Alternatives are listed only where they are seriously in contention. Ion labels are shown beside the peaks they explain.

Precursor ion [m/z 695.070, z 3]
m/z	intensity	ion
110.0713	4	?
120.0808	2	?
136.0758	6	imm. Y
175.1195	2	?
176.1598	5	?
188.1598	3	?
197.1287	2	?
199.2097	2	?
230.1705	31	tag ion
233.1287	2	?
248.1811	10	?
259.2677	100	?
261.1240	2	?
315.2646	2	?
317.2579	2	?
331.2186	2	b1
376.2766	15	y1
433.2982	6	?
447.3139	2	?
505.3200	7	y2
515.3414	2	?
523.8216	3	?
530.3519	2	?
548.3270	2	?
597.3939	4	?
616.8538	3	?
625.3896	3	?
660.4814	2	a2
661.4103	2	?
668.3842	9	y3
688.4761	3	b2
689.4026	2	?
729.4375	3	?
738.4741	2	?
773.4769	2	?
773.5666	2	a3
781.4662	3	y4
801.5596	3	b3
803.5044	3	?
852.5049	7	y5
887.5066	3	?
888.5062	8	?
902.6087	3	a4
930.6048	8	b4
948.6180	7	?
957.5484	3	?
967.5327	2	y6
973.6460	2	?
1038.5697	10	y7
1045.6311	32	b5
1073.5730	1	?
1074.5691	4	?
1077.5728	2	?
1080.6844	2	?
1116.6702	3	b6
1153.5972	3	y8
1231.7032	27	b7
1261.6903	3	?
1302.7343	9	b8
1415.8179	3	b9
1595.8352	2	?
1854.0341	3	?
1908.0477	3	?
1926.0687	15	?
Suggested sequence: (tmt)-TK(tmt)LEN(deam)ADALYEK(tmt)
Confidence: confident, 99%
Share of listed intensity explained: 44%
Cleavages seen: 11 of 11
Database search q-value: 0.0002
Organism: Bacillus subtilis
Observed mass: 2082.188 Da
Order taken from the database: none

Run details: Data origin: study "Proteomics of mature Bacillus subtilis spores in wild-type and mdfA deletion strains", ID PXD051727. Sample origin: Bacillus subtilis PY79. Conditions of this sample: strain: PY79; material: mature spores; extract: high pH reversed-phase peptide fraction; fraction: 4. For digestion, trypsin was used. Recorded on Orbitrap Fusion.